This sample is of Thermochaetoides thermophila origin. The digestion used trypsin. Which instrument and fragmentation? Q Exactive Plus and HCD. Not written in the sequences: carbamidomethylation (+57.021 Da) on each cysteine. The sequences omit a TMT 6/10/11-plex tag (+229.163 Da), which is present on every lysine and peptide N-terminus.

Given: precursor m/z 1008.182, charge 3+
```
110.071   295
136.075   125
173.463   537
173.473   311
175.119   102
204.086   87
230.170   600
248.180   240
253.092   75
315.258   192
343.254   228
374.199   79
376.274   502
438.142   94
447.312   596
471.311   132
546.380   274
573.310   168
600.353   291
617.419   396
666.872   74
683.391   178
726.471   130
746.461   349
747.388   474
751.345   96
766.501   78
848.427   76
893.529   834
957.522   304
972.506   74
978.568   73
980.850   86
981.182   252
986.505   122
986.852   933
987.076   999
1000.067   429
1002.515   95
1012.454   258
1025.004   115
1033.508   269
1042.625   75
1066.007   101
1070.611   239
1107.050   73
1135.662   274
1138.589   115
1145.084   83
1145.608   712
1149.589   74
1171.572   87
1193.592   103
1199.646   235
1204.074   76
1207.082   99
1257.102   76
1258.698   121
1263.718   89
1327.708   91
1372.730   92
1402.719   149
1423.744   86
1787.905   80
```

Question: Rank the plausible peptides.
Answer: {"IQEM(ox)PLLEQCYNLHDFEAVAK": "99%"}

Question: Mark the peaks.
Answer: y1 376.274; y2 447.312; y3 546.380; y4 617.419; y5 746.461; y6 893.529; y8 1145.608; y8^2 573.310; y9 1258.698; y10 1372.730; y12^2 848.427; y15^2 1033.508; y17^2 1138.589; b1 343.254; b2 471.311; b3 600.353; b4 747.388; b6 957.522; b7 1070.611; b8 1199.646; b9 1327.708; y15-17^2 1025.004; b4-64 683.391; b9-64 1263.718; b10-64 1423.744; a1 315.258; parent-64^3 986.852; parent-17^3 1002.515; int HD 253.092; int CYN 438.142; imm(H) 110.071; imm(Y) 136.075; tag ion 230.170

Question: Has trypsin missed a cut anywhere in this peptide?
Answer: It has none.